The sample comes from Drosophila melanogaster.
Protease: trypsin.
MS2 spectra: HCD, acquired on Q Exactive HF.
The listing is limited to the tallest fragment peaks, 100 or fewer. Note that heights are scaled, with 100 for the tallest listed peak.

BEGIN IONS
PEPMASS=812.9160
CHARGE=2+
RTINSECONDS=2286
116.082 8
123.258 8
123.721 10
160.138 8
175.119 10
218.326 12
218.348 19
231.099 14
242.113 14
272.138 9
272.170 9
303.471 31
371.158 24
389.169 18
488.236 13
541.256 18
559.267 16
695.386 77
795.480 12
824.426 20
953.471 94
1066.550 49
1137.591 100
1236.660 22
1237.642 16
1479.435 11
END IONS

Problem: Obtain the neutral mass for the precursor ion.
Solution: Neutral mass: 1623.817 Da; formula: (m/z − 1.00728) × 2.

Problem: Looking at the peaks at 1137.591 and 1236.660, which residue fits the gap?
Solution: Peak-to-peak difference 99.069; matches valine (V), residue mass 99.068.

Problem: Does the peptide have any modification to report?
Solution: No, none.

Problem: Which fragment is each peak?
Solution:
1137.591: y10
953.471: y8
695.386: y6
1066.550: y9
371.158: b4-H2O
1236.660: y11
824.426: y7
389.169: b4
559.267: b6
231.099: internal TE
242.113: b3-H2O
488.236: b5
175.119: y1
272.170: y2

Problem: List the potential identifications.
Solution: SATEVAIEEPQPTPR
Assignment confidence: secure, 99%
Other possibilities: none

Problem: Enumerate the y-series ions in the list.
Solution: y1, y2, y6, y7, y8, y9, y10 and y11.